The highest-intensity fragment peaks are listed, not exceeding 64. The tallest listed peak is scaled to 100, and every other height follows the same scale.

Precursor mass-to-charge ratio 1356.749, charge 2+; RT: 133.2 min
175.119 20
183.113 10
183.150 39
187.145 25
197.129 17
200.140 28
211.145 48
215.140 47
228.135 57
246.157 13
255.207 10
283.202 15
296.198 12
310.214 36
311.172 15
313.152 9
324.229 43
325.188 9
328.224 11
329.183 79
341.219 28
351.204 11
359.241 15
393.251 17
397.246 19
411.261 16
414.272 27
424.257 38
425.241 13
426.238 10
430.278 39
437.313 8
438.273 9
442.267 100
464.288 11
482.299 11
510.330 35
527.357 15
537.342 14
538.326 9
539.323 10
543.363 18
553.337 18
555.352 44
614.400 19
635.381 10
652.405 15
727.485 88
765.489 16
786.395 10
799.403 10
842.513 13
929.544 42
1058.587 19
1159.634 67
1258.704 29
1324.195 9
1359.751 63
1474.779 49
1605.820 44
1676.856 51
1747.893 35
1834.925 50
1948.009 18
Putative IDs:
1. ITLNLPILSAAMDTVTESDLAIALAR (prob. 99%)
PTMs: none
Formula: C119H206N30O39S
Matched intensity: 89%
Bonds covered: 24 of 25
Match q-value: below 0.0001
Source protein: Inosine-5'-monophosphate dehydrogenase (guaB, D5RBF8)
Protein's organism: Fusobacterium nucleatum
Stretches of unproven order: I1-T2
Assignments: b4 (442.267); y7 (727.485); int. TLN (329.183); y11 (1159.634); y13 (1359.751); int. LN (228.135); y16 (1676.856); y18 (1834.925); y14 (1474.779); int. LP (211.145); b2 (215.140); y15 (1605.820); b5 (555.352); int. LPI (324.229); y9 (929.544); int. LP-CO (183.150); y4 (430.278); b4-H2O (424.257); b3-H2O (310.214); y17 (1747.893); y12 (1258.704); int. LNL (341.219); int. LN-CO (200.140); a4 (414.272); a2 (187.145); y1 (175.119); y10 (1058.587); y6 (614.400); y5 (543.363); y19 (1948.009); int. PILSAA (553.337); b2-H2O (197.129); int. PILS (411.261); b7 (765.489); a5 (527.357); y3 (359.241); b6 (652.405); int. TLN-H2O (311.172); b5-H2O (537.342); b4-NH3 (425.241); y8 (842.513); y2 (246.157); int. PILSA (482.299); b3 (328.224); b6-NH3 (635.381); b5-NH3 (538.326); int. LNLP (438.273); int. NLP (325.188); int. LPIL (437.313)

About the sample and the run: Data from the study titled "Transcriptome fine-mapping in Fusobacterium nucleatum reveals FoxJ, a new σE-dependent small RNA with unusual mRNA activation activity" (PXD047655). The sample is from Fusobacterium nucleatum subsp. nucleatum ATCC 23726. The sample: strain: ATCC 23726; material: cells; genome: NZ_CP028109.1. For digestion, trypsin was used. How were the spectra acquired? On Orbitrap Fusion, using HCD.